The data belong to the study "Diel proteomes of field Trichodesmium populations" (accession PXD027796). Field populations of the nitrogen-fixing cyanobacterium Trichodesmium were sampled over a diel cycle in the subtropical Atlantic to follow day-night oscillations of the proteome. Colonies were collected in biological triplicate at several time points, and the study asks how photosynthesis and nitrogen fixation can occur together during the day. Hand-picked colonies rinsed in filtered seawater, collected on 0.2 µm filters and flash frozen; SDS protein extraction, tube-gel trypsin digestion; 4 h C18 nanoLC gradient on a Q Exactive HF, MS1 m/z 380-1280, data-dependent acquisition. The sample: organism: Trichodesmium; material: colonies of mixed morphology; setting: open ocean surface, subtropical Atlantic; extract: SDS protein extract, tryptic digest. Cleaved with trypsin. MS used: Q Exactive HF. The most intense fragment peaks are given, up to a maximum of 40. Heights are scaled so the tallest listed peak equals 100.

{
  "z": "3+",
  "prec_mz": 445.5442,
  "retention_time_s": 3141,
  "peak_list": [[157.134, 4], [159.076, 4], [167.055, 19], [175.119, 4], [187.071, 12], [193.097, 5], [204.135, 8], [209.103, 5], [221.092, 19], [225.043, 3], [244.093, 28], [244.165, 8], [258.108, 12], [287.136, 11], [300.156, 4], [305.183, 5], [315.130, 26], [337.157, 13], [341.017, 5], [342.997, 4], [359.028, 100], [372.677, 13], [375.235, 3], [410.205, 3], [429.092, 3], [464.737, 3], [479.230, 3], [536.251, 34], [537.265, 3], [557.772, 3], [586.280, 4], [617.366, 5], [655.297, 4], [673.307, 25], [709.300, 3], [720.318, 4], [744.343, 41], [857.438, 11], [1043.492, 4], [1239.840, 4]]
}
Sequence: YGADAIAHGC[Propionamide]TGK
Probability: 90%
Modifications: propionamide on C10
Chemical formula: C56H87N17O19S
Monoisotopic mass: 1333.6085 Da
Precursor error: +1.7 ppm
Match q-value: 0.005
Order not fixed by the main ion series: G12-K13
Annotated peaks: 744.343 [y7+], 536.251 [y5+], 244.093 [int. GAD], 315.130 [int. GADA], 673.307 [y6+], 221.092 [b2+], 372.677 [y7++], 337.157 [y6++], 187.071 [int. AD], 258.108 [int. ADA], 857.438 [y8+], 204.135 [y2+], 305.183 [y3+], 193.097 [a2+], 209.103 [int. AH], 159.076 [int. TG], 586.280 [y12++], 655.297 [y6-H2O+], 1043.492 [y10+], 300.156 [int. DAI], 464.737 [y9++], 557.772 [y11++], 479.230 [y4+]